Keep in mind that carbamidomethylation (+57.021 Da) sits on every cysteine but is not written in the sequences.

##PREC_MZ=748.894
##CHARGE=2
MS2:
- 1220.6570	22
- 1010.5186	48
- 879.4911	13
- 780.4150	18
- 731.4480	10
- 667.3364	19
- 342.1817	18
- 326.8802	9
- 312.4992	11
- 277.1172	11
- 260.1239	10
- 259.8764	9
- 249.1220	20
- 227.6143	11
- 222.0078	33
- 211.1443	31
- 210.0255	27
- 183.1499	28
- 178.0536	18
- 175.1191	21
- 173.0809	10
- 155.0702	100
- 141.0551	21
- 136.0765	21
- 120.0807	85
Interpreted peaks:
* 120.0807 = imm(F)
* 136.0765 = imm(Y)
* 175.1191 = y1
* 183.1499 = internal PL-CO
* 211.1443 = internal PL
* 249.1220 = a2
* 277.1172 = b2
* 342.1817 = internal PLM
* 667.3364 = y5
* 780.4150 = y6
* 879.4911 = y7
* 1010.5186 = y8
* 1220.6570 = y10
Interpretation: FEPLMVLYLTDR, 99%
Modified residues: none
Elemental formula: C70H109N15O19S
Monoisotopic mass: 1495.7745 Da
Matched intensity: 57%
Bonds covered: 6 of 11
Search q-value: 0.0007

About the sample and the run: Cleaved with trypsin. Instrument of acquisition: Orbitrap Fusion. Fragments with a clear isotope pattern were recalculated as singly charged ions.